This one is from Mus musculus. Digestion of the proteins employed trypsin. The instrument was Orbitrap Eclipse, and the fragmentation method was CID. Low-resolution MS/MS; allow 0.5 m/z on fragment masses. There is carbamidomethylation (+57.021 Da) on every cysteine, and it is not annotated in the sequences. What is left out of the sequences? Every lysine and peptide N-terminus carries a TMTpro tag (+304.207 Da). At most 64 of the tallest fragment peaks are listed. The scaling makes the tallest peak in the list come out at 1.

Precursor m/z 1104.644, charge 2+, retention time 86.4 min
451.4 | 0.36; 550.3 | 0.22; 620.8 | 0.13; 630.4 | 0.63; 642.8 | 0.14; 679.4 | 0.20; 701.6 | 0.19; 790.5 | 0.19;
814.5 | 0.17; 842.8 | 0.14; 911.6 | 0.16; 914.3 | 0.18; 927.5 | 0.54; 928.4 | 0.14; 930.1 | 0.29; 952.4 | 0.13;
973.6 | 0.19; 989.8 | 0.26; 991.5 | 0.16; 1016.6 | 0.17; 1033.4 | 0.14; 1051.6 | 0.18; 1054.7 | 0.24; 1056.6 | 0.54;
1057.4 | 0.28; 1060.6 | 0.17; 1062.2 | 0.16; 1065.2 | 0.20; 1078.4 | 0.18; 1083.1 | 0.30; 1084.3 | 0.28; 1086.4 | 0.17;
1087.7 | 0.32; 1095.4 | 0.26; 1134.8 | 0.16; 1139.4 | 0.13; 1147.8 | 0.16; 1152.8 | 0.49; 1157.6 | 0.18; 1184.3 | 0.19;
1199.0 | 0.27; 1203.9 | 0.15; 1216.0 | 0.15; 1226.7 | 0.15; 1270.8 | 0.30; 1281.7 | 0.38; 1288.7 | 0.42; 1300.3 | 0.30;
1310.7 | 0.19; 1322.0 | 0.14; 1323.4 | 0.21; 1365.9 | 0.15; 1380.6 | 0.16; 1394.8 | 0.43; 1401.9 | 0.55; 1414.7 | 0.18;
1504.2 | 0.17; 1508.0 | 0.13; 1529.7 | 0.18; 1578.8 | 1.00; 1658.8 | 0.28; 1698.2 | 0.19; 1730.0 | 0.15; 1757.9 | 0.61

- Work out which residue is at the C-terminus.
  Lysine, written K.

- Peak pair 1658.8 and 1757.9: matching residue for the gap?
  The gap equals 99.1 and corresponds to valine (V), which has a residue mass of 99.1.

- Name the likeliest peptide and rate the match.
  PLDALLETMIQEVK
Confidence: 0.99

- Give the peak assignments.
  451.4 y1
550.3 y2
630.4 b3
679.4 y3
814.5 b5
927.5 b6
928.4 b6 isotope
1051.6 y6
1056.6 b7
1057.4 b7 isotope
1152.8 y7
1157.6 b8
1281.7 y8
1288.7 b9
1394.8 y9
1401.9 b10
1508.0 y10
1529.7 b11
1578.8 y11
1658.8 b12
1730.0 a13
1757.9 b13